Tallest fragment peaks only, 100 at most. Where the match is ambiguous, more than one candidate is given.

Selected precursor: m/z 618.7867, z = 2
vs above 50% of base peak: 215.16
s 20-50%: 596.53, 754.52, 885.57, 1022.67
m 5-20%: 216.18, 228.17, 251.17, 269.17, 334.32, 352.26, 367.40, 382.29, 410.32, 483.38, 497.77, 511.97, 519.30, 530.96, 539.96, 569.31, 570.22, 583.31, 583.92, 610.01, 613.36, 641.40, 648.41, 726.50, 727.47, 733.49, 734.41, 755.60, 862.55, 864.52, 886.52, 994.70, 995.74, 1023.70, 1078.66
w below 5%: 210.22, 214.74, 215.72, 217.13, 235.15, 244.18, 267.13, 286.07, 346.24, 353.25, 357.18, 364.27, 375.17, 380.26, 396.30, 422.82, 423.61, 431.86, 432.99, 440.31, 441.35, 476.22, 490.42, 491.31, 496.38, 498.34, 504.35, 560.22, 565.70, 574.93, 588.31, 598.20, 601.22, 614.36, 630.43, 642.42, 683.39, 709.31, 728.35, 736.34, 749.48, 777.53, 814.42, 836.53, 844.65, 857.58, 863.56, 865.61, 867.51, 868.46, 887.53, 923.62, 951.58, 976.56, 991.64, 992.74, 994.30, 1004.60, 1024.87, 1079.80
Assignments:
215.16,y(2)
352.26,y(3)
483.38,y(4)
596.53,y(5)
733.49,y(6)
367.40,y(6)²⁺
862.55,y(7)
991.64,y(8)
1078.66,y(9)
539.96,y(9)²⁺
583.31,y(10)²⁺
504.35,b(5)
641.40,b(6)
754.52,b(7)
885.57,b(8)
1022.67,b(9)
511.97,b(9)²⁺
334.32,y(3)-H2O
228.17,b(3)-H2O
357.18,b(4)-H2O
867.51,b(8)-H2O
1004.60,b(9)-H2O
610.01,p-H2O²⁺
353.25,y(3) M+1
642.42,b(6) M+1
734.41,y(6) M+1
755.60,b(7) M+1
863.56,y(7) M+1
868.46,b(8)-H2O M+1
886.52,b(8) M+1
992.74,y(8) M+1
1023.70,b(9) M+1
1079.80,y(9) M+1
Possible sequences:
* ASSEEHLMHPV (confidence 99%)
Precursor error: -1.3 ppm
Matched intensity: 60%
Bond coverage: 9 of 10
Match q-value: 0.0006
Precursor neutral mass: 1235.559 Da
Cleavage: one end was not made by the enzyme
Stretches of unproven order: P10-V11

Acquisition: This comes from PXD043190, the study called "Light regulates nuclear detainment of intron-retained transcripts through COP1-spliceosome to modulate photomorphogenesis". The sample was obtained from Arabidopsis thaliana. Experimental condition: genotype: DCS4 overexpression (Flag tag); treatment: immunoprecipitation bait DCS4 (Flag tag). Proteolytic enzyme: trypsin. The peptide ions were fragmented by HCD; the mass spectrometer was Orbitrap Fusion. Fragment m/z values are accurate only to about 0.5.